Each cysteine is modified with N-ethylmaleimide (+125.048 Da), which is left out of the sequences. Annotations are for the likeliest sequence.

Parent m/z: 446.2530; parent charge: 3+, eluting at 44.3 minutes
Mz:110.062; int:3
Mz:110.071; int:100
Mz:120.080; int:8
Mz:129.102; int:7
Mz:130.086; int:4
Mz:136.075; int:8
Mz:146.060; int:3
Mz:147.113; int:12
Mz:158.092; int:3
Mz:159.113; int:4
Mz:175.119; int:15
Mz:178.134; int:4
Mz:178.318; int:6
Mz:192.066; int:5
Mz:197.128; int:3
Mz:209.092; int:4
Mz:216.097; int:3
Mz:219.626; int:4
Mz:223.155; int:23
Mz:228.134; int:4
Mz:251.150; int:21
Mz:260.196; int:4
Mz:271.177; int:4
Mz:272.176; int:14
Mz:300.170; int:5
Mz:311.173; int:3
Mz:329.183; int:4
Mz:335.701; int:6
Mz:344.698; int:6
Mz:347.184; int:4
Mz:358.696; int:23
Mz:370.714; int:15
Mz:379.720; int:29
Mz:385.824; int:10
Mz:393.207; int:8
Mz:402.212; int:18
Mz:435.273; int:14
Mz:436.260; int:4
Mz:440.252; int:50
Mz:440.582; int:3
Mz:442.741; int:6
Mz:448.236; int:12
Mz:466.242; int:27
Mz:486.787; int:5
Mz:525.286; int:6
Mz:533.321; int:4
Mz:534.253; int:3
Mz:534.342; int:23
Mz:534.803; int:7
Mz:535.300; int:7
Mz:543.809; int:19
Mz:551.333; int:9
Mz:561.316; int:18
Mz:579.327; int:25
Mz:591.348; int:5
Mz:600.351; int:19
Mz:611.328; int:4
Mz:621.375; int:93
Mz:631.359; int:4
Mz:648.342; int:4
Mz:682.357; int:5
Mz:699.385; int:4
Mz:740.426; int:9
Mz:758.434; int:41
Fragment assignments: imm H = 110.07, imm F = 120.08, y1-NH3 = 158.09, y1 = 175.12, internal NT = 216.10, a2 = 223.16, internal IN = 228.13, b2 = 251.15, y2-NH3 = 271.18, internal INT-H2O = 311.17, internal INT = 329.18, b3-H2O = 347.18, b6^2 = 358.70, y6-H2O^2 = 370.71, y6^2 = 379.72, b7-H2O^2 = 393.21, b7^2 = 402.21, y3 = 435.27, y7^2 = 436.26, precursor-H2O^3 = 440.25, precursor-NH3^3 = 440.58, b8-H2O^2 = 442.74, b4-H2O = 448.24, b4 = 466.24, y8^2 = 486.79, b9^2 = 525.29, y4 = 534.34, y9-H2O^2 = 534.80, y9-NH3^2 = 535.30, y9^2 = 543.81, a5 = 551.33, b5-H2O = 561.32, b5 = 579.33, y10-H2O^2 = 591.35, y10^2 = 600.35, y5 = 621.38, y6-H2O = 740.43, y6 = 758.43
Candidates:
1. HINTLHSVFLR (prob. 99%)
Modifications: none | Chemical formula: C61H97N19O15 | Calculated mass: 1335.7412 Da | Backbone bonds with an ion: 10 of 10 | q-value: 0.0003 | Observed mass: 1335.737 Da | Residues whose order the peaks leave open: none

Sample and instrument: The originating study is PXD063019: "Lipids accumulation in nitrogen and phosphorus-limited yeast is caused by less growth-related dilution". Species in the dataset: Yarrowia lipolytica and Rhodotorula toruloides. The protease here was trypsin. Fragmentation | HCD.